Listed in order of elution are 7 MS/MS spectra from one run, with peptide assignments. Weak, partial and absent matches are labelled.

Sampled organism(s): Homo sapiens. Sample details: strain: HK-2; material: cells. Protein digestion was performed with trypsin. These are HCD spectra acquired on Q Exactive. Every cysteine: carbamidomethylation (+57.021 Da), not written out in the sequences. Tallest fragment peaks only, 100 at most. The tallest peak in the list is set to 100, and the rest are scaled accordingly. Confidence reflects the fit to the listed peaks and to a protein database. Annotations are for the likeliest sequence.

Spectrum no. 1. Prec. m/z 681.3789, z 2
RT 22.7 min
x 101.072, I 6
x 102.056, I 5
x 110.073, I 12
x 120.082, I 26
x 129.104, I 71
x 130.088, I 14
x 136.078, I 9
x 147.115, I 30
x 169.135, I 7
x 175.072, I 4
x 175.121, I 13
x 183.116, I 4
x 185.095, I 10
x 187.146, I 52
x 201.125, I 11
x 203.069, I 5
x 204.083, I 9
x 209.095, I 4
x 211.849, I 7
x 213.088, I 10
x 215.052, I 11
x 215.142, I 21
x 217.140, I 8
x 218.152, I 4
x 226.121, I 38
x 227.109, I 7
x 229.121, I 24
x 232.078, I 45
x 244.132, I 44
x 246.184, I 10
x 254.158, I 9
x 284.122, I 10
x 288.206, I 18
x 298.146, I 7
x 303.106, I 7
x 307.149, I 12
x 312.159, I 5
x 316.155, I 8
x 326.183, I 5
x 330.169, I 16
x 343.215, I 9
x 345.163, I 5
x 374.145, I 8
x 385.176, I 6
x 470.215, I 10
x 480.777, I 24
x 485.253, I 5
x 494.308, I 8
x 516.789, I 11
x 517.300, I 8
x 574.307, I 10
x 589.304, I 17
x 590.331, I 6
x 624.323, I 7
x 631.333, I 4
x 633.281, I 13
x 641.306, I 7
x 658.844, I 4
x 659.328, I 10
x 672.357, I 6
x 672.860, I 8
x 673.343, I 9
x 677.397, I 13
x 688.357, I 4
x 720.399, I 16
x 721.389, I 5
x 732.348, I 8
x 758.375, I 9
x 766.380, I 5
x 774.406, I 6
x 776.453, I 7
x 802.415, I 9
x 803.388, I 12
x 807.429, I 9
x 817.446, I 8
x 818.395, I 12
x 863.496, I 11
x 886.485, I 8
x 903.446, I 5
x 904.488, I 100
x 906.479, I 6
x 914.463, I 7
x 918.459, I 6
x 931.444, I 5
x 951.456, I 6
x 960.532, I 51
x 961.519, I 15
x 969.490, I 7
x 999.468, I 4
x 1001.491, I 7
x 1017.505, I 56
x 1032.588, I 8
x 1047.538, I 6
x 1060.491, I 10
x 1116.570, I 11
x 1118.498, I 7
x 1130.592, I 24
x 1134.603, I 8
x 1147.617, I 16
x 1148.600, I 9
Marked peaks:
  147.115 y1+
  246.184 y2+
  494.308 y4+
  720.399 y6+
  807.429 y7+
  904.488 y8+
  1032.588 y9+
  516.789 y9++
  1147.617 y10+
  574.307 y10++
  215.142 b2+
  330.169 b3+
  969.490 b9+
  485.253 b9++
  1116.570 b10+
  129.104 y1-H2O+
  130.088 y1-NH3+
  886.485 y8-H2O+
  1130.592 y10-NH3+
  312.159 b3-H2O+
  721.389 b7-H2O+
  187.146 a2+
  672.860 prec-NH3++
  102.056 E immonium
  120.082 F immonium
First choice: TLDKPSPETFVK (confidence 99%)

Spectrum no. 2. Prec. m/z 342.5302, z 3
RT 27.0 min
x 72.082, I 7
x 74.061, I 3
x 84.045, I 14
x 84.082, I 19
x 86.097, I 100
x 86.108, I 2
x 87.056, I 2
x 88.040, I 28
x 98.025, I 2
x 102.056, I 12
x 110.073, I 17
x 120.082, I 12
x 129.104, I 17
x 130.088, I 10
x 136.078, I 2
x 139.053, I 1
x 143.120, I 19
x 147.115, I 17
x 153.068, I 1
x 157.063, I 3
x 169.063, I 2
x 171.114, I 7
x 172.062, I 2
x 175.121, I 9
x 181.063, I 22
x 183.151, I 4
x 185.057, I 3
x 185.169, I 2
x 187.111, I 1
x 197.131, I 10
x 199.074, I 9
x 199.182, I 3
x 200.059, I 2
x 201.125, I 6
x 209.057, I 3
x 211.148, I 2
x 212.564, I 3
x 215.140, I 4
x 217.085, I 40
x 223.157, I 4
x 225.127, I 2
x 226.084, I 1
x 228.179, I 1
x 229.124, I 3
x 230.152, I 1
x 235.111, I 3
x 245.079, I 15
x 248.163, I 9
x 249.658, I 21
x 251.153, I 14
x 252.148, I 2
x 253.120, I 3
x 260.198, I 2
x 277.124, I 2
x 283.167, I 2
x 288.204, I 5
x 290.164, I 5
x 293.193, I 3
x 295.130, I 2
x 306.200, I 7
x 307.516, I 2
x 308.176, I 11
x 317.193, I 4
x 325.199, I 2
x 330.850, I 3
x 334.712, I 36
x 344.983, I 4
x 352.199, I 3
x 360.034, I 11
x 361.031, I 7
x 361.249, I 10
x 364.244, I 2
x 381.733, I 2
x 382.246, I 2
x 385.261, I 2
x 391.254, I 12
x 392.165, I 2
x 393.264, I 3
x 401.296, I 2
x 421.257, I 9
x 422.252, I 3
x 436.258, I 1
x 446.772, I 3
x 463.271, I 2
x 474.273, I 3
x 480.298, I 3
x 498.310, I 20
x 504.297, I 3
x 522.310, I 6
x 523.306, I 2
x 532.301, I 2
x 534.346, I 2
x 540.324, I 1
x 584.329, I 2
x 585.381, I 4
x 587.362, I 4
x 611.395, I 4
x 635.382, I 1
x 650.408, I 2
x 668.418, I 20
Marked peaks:
  147.115 y1+
  74.061 y1++
  248.163 y2+
  361.249 y3+
  498.310 y4+
  249.658 y4++
  611.395 y5+
  306.200 y5++
  668.418 y6+
  334.712 y6++
  391.254 y7++
  245.079 b2+
  129.104 y1-H2O+
  130.088 y1-NH3+
  230.152 y2-H2O+
  480.298 y4-H2O+
  650.408 y6-H2O+
  382.246 y7-H2O++
  446.772 y8-H2O++
  88.040 a1+
  217.085 a2+
  143.120 internal-LG-CO
  171.114 internal-LG
  197.131 internal-LT-H2O
  215.140 internal-LT
  223.157 internal-IH-CO
  251.153 internal-IH
  308.176 internal-GIH
  352.199 internal-HLT
  84.045 E-H2O immonium
  84.082 K-NH3 immonium
  86.097 L/I immonium
  102.056 E immonium
  110.073 H immonium
First choice: DELGIHLTK (confidence 99%)

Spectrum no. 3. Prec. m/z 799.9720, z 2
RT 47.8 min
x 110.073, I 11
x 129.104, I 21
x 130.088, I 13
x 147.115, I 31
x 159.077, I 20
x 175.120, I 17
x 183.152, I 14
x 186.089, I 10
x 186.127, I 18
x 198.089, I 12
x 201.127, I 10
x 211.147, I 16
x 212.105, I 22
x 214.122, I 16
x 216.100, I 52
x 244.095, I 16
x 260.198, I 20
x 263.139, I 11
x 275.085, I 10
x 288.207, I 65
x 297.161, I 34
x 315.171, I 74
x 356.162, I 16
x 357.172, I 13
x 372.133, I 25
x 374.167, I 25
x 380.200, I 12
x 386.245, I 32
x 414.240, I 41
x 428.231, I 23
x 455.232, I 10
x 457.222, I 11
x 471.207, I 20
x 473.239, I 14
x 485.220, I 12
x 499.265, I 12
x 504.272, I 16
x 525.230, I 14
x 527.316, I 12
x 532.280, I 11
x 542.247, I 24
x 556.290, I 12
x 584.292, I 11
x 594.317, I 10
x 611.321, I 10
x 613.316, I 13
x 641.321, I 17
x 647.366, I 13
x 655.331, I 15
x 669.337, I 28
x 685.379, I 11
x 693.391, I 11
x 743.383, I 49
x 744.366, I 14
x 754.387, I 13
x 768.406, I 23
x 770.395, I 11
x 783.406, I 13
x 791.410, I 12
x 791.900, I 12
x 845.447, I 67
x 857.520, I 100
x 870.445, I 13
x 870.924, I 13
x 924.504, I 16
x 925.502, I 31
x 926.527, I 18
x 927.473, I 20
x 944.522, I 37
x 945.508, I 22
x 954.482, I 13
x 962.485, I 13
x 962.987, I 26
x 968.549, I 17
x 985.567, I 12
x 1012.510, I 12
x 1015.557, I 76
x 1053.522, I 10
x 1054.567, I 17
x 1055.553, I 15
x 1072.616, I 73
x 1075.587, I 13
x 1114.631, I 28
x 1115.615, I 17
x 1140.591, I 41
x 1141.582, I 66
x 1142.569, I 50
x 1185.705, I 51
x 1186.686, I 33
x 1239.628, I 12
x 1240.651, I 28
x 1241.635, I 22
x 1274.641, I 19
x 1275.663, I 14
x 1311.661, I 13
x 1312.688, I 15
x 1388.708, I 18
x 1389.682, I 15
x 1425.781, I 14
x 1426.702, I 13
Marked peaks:
  147.115 y1+
  647.366 y6+
  857.520 y8+
  985.567 y9+
  1072.616 y10+
  1185.705 y11+
  201.127 b2+
  315.171 b3+
  414.240 b4+
  527.316 b5+
  129.104 y1-H2O+
  130.088 y1-NH3+
  968.549 y9-NH3+
  297.161 b3-H2O+
  386.245 a4+
First choice: VTNVLSQPLTQATVK (confidence 99%)

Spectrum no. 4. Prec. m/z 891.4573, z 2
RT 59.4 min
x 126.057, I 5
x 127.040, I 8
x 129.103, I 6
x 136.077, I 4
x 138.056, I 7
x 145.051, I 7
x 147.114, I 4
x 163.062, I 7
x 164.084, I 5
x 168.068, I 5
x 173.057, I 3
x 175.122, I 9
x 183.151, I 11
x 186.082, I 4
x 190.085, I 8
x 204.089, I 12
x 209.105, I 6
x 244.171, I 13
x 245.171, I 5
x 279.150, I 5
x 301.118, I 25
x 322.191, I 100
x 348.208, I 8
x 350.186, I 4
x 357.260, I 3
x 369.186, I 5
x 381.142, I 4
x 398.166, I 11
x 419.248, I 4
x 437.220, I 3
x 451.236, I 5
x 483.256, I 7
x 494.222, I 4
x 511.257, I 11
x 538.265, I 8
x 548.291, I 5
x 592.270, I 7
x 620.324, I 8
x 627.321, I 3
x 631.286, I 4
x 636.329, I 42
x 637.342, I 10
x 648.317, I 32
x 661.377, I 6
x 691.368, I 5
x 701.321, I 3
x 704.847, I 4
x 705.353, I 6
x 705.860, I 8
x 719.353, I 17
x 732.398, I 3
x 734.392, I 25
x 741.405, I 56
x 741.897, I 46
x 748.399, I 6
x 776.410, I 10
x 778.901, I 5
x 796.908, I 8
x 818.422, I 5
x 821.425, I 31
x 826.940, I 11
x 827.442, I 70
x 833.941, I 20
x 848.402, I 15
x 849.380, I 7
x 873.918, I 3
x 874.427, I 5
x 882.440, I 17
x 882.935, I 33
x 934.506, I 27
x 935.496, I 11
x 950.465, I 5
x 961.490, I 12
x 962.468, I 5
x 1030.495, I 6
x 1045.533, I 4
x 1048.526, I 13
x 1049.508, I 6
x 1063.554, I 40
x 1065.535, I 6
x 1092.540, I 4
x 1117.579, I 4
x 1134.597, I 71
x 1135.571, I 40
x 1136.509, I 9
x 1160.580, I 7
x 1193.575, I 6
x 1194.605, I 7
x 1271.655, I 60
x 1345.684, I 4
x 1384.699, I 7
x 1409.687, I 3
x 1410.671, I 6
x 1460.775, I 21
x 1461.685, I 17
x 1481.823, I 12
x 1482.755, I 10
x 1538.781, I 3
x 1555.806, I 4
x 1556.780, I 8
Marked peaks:
  175.122 y1+
  437.220 y3+
  538.265 y4+
  637.342 y5+
  734.392 y6+
  821.425 y7+
  705.353 y12++
  961.490 b8+
  1048.526 b9+
  1345.684 b12+
  1030.495 b9-H2O+
  882.440 prec-H2O++
  882.935 prec-NH3++
  136.077 Y immonium
  705.860 y12++ iso1
First choice: KFN[-17.0265]SLPQYSPVTFDR (confidence 25%); else KFNSLPQ[-17.0265]YSPVTFDR (confidence 10%); else none of these (confidence 65%)

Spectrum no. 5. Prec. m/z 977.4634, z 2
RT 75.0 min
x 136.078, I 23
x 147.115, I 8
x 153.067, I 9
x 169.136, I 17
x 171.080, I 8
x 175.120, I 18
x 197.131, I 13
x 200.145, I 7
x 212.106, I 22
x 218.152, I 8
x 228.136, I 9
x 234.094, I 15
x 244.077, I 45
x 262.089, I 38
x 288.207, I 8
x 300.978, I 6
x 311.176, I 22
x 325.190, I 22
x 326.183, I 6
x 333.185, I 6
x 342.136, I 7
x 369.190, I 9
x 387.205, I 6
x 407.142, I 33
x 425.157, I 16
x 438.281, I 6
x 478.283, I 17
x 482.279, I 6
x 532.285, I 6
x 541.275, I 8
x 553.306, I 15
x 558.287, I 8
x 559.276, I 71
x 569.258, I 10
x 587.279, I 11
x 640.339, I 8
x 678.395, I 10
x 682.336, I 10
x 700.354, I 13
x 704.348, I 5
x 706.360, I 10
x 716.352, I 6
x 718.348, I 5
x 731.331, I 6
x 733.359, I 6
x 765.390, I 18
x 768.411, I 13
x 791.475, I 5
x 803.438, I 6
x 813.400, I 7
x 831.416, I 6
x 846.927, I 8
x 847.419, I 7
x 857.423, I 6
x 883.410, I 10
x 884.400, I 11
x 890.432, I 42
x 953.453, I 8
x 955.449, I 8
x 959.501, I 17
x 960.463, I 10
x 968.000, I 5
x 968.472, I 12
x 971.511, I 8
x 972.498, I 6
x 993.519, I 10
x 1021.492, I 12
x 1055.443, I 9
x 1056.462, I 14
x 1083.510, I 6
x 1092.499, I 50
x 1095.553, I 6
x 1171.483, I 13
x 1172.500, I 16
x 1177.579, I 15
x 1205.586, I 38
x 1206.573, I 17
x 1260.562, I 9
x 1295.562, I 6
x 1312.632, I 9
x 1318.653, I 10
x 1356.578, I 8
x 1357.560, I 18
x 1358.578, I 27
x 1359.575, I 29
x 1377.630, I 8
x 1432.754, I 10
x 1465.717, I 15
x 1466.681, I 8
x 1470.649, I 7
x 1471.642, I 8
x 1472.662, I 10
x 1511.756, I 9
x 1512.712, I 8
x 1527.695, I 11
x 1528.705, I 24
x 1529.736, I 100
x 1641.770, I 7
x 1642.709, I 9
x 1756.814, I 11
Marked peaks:
  147.115 y1+
  218.152 y2+
  333.185 y3+
  559.276 y5+
  706.360 y6+
  890.432 y8+
  1092.499 y10+
  1205.586 y11+
  1318.653 y12+
  1529.736 y14+
  765.390 y14++
  846.927 y15++
  262.089 b2+
  425.157 b3+
  541.275 y5-H2O+
  1511.756 y14-H2O+
  1512.712 y14-NH3+
  244.077 b2-H2O+
  407.142 b3-H2O+
  731.331 b6-H2O+
  1377.630 b12-H2O+
  234.094 a2+
  968.472 prec-H2O++
  325.190 internal-PNL
  342.136 internal-PED
  553.306 internal-PNLLD
  640.339 internal-PNLLDS
  136.078 Y immonium
First choice: CTYPNLLDSPSFPEDAK (confidence 99%)

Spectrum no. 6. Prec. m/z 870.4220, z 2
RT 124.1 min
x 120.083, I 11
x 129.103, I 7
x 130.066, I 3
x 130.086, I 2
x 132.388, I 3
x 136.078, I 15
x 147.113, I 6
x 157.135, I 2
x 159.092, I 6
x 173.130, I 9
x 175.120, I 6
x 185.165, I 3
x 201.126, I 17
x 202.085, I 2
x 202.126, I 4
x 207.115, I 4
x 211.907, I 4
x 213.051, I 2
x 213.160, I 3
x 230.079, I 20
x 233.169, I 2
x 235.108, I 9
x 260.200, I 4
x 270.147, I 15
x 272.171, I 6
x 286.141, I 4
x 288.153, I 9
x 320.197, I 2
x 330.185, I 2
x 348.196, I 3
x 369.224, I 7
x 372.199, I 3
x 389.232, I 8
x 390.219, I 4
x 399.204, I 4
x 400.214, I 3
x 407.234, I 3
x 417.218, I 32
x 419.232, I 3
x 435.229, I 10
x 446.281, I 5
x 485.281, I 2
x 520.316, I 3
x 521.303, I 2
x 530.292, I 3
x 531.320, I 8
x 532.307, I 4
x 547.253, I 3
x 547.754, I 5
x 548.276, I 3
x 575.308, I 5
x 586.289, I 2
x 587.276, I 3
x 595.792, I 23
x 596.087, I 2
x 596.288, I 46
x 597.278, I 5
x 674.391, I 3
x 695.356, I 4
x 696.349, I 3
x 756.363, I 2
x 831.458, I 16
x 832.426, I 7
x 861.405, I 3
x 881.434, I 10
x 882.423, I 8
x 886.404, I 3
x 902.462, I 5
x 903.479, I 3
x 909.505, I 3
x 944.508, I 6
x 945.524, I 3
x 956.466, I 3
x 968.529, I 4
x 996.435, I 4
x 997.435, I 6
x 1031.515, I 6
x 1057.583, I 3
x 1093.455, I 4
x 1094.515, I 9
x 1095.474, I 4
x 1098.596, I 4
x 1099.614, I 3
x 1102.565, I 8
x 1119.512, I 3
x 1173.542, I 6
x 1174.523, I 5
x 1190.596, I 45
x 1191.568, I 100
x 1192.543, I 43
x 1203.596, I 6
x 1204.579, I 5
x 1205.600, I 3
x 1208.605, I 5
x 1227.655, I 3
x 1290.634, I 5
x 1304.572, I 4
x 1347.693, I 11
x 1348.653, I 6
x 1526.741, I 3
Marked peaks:
  147.113 y1+
  260.200 y2+
  446.281 y3+
  575.308 y4+
  674.391 y5+
  1102.565 y9+
  1290.634 y11+
  1347.693 y12+
  230.079 b2+
  129.103 y1-H2O+
  130.086 y1-NH3+
  213.051 b2-NH3+
  202.085 a2+
  861.405 prec-H2O++
  136.078 Y immonium
  159.092 W immonium
First choice: DNYGSTAEDIVEWLK (confidence 85%); else none of these (confidence 15%)

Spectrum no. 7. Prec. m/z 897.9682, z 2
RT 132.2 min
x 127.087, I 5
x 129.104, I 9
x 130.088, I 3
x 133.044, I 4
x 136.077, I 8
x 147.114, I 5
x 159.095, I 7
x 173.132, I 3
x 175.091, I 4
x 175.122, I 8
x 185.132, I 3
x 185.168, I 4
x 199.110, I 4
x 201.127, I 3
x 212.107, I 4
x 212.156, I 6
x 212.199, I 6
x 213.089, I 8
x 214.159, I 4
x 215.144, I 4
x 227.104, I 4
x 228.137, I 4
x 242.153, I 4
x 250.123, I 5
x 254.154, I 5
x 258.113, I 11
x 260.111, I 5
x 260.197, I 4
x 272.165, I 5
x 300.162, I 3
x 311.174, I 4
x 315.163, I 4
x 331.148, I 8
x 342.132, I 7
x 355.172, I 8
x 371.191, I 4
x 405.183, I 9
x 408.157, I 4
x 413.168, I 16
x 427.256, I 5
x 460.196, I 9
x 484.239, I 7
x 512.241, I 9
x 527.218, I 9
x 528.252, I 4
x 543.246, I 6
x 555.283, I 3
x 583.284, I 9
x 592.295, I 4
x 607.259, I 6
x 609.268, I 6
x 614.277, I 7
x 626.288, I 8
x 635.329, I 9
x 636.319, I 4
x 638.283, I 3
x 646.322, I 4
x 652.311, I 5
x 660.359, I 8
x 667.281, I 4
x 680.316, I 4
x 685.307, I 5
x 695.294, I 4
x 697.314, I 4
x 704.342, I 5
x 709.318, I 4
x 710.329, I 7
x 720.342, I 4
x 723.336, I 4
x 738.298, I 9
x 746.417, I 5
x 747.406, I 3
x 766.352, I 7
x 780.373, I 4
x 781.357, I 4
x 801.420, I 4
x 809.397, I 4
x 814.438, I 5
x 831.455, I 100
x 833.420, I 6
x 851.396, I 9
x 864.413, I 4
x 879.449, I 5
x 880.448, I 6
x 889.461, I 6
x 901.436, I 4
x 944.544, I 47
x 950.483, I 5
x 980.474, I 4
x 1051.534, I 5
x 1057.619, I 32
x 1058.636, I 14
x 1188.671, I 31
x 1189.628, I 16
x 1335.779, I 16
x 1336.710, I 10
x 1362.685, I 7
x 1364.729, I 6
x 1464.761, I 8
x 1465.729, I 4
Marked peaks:
  175.122 y1+
  635.329 y6+
  831.455 y8+
  944.544 y9+
  1057.619 y10+
  1188.671 y11+
  1464.761 y13+
  331.148 b3+
  460.196 b4+
  607.259 b5+
  738.298 b6+
  851.396 b7+
  814.438 y8-NH3+
  175.091 a2+
  889.461 prec-NH3++
  228.137 internal-VGA
  254.154 internal-PVG
  405.183 internal-QEF
First choice: AMQEFMILPVGAANFR (confidence 90%)